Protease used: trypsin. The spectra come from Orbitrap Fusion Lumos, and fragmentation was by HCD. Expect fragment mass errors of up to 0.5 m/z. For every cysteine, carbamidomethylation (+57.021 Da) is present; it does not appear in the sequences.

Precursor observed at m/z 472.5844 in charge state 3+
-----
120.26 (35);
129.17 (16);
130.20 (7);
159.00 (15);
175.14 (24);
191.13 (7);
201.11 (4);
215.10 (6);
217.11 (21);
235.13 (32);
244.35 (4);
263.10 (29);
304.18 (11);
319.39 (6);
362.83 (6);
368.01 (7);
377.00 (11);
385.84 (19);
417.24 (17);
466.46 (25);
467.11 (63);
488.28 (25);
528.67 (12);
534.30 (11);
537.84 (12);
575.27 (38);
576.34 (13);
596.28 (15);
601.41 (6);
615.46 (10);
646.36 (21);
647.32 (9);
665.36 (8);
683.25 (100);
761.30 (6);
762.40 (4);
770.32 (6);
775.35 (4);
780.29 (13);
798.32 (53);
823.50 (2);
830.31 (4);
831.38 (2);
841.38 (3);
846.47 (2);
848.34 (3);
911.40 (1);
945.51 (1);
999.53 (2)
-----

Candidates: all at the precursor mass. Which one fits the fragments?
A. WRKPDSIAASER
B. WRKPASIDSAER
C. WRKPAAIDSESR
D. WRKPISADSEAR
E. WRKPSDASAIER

Final answer: E, WRKPSDASAIER.

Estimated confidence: almost certain
Peaks accounted for:
175.14: y1
304.18: y2
417.24: y3
488.28: y4
575.27: y5
646.36: y6
761.30: y7
848.34: y8
945.51: y9
615.46: y11 2+
770.32: b6
385.84: b6 2+
841.38: b7
999.53: b9
830.31: y8-H2O
576.34: y5 M+1
647.32: y6 M+1
831.38: y8-H2O M+1